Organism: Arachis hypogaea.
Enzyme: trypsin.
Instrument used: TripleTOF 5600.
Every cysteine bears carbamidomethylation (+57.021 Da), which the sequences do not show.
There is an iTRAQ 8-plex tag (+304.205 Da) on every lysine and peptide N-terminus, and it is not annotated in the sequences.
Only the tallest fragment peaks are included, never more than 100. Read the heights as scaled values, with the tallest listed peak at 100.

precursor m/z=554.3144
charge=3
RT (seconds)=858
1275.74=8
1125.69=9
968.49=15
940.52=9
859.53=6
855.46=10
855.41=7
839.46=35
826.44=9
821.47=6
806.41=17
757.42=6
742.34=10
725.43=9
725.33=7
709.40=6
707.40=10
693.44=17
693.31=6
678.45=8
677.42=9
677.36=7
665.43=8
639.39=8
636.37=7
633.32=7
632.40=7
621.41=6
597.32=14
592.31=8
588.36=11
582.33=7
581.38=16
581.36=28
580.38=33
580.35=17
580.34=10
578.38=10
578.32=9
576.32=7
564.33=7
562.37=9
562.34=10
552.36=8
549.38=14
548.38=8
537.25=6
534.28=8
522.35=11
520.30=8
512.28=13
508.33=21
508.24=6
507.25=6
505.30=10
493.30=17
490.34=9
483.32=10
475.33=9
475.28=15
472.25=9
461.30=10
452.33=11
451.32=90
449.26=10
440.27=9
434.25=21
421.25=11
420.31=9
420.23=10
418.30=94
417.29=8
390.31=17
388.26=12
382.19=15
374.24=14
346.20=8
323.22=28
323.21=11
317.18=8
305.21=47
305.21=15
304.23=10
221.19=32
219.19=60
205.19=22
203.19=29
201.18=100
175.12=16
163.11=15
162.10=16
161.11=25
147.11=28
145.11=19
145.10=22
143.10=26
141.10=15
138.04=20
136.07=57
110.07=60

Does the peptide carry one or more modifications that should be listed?
Nope.

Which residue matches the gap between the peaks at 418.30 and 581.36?
A residue mass of 163.06, that of tyrosine (Y), matches the observed gap of 163.06.

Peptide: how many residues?
It contains 9 residues.

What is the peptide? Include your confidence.
IYGSNELEK, 99%

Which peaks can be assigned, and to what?
451.32 y1 | 580.35 y2 | 693.44 y3 | 512.28 y6 2+ | 418.30 b1 | 581.36 b2 | 725.43 b4 | 839.46 b5 | 968.49 b6 | 562.34 y2-H2O | 707.40 b4-H2O | 390.31 a1 | 136.07 immonium Y | 305.21 whole tag

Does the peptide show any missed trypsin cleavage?
It has none.

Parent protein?
P-type Ca(2+) transporter (Ahy_A06g026061, A0A445CJB1), residues 58 to 66 (other genes whose proteins hold it: 1).